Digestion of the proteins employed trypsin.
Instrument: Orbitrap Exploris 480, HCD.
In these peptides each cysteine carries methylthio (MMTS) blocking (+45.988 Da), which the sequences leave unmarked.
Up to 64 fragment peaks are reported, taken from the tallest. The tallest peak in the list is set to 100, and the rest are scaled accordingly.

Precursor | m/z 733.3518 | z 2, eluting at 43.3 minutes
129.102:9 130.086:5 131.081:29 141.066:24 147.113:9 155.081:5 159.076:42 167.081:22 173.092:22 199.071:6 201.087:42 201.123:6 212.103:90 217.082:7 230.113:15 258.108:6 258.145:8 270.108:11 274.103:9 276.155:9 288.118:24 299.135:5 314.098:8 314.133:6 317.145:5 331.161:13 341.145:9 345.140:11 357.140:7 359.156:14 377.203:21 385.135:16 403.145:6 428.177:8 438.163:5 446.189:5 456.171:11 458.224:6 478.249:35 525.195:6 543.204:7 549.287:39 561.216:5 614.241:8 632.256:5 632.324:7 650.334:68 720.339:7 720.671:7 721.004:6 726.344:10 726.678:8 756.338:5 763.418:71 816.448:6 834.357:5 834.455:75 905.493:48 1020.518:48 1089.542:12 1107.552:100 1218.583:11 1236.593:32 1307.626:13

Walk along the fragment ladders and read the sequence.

For the precursor at m/z 733.3518 in charge state 2+, the neutral mass is 1464.689 Da.

y-ion series, C-terminus onward, starting at 19.018 (water plus a proton):
y1 147.113: +128.095 = K
y2 276.155: +129.042 = E
y3 377.203: +101.048 = T
y4 478.249: +101.046 = T
y5 549.287: +71.038 = A
y6 650.334: +101.047 = T
y7 763.418: +113.084 = L/I
y8 834.455: +71.037 = A
y9 905.493: +71.038 = A
y10 1020.518: +115.025 = D
y11 1107.552: +87.034 = S
y12 1236.593: +129.041 = E
y13 1307.626: +71.033 = A
Delta (MH+ - last y): 158.07 = possibly A + S, or G + T

With a proton (1.007) as the starting point, the b ladder from the N-terminus reads:
b2 159.076: +158.069 = possibly A + S, or G + T
b3 230.113: +71.037 = A
b4 359.156: +129.043 = E
b5 446.189: +87.033 = S
b6 561.216: +115.027 = D
b7 632.256: +71.040 = A

Partial sequence: [158.069 Da]AESDAALTATTEK. Each L may be isoleucine.

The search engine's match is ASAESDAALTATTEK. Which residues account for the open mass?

The gap of 158.069 is AS, calculated 158.069.
The peptide's calculated mass is 1464.694 Da.

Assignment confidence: 99%
Labelled peaks: 1107.552 -> y11, 212.103 -> b3-H2O, 834.455 -> y8, 763.418 -> y7, 650.334 -> y6, 1020.518 -> y10, 905.493 -> y9, 201.087 -> int. AE, 159.076 -> b2, 549.287 -> y5, 478.249 -> y4, 1236.593 -> y12, 131.081 -> a2, 141.066 -> b2-H2O, 288.118 -> int. SAE, 173.092 -> int. TA, 377.203 -> y3, 230.113 -> b3, 359.156 -> b4, 1307.626 -> y13, 331.161 -> a4, 1089.542 -> y11-H2O, 270.108 -> int. SAE-H2O, 1218.583 -> y12-H2O, 345.140 -> int. SDAA, 274.103 -> int. SDA, 147.113 -> y1, 129.102 -> y1-H2O, 276.155 -> y2, 341.145 -> b4-H2O, 428.177 -> b5-H2O, 258.145 -> y2-H2O, 614.241 -> b7-H2O, 543.204 -> b6-H2O, 632.324 -> y6-H2O, 217.082 -> int. ES, 199.071 -> int. ES-H2O, 403.145 -> int. AESD, 258.108 -> int. DAA, 816.448 -> y8-H2O, 130.086 -> y1-NH3, 561.216 -> b6, 446.189 -> b5, 155.081 -> int. TA-H2O, 632.256 -> b7